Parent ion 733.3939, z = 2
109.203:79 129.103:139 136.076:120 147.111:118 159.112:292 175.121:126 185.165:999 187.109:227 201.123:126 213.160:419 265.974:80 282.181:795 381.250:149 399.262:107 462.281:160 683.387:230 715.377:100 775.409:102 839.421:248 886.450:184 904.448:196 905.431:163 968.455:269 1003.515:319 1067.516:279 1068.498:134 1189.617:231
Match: VLSVVETM(ox)ETTLK 90%
PTMs: oxidation on M8
Mass error: -0.9 ppm
Matched intensity: 65%
Backbone bonds with an ion: 5 of 12
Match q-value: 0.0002
Protein: Alpha-galactosidase (aga, A0A0H2ZLX3)
Organism: Streptococcus pneumoniae
Peak assignments:
185.165	a2
282.181	b3-18
213.160	b2
159.112	int(SV-28)
1067.516	y9
968.455	y8
839.421	y7
187.109	int(SV)
381.250	b4-18
129.103	y1-18
201.123	int(LS)
147.111	y1
399.262	b4

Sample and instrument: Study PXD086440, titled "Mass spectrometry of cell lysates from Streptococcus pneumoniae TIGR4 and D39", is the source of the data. The study's record names Streptococcus pneumoniae TIGR4 and Streptococcus pneumoniae D39. Filtered lysates separated on Superdex 75 SEC; fractions 4-5 concentrated (10 kDa cutoff), run on 12% SDS-PAGE, Coomassie-stained bands excised and trypsin-digested; LC-MS/MS on Q Exactive HF. Experimental condition: strain: TIGR4; genotype: wild type; material: cell lysate; extract: size-exclusion fractions 4-5, >10 kDa, SDS-PAGE band. Peptides were generated by digestion with trypsin. The spectra were recorded on Q Exactive HF.